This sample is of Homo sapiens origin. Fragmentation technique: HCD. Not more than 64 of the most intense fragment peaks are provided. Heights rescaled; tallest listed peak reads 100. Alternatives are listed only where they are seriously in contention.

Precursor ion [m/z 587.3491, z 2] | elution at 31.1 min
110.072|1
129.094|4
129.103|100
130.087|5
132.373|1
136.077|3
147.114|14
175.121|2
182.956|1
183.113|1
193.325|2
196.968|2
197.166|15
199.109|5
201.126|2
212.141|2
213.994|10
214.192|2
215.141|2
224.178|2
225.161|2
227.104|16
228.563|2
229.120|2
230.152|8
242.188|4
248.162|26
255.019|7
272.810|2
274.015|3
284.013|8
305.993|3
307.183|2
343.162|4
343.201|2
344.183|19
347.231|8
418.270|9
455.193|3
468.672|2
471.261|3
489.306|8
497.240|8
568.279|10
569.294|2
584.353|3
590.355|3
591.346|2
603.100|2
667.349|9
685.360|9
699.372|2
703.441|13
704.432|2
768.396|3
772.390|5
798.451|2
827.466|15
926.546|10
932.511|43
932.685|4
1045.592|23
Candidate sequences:
#1 KIGGDLTAAVTK (99%)
Modifications: none; Mass error: +6.1 ppm; Matched intensity: 61%; Measured neutral mass: 1172.684 Da; Stretches of unproven order: G3-D5
Assigned peaks:
* 129.103 = y1-H2O
* 130.087 = y1-NH3
* 147.114 = y1
* 183.113 = int. VT-H2O
* 201.126 = int. VT
* 214.192 = a2
* 215.141 = int. LT
* 224.178 = b2-H2O
* 225.161 = b2-NH3
* 229.120 = int. DL
* 230.152 = y2-H2O
* 242.188 = b2
* 248.162 = y2
* 343.162 = int. IGGD
* 343.201 = b7++
* 347.231 = y3
* 418.270 = y4
* 471.261 = b5
* 489.306 = y5
* 590.355 = y6
* 703.441 = y7
* 827.466 = b9
* 932.511 = y10
* 1045.592 = y11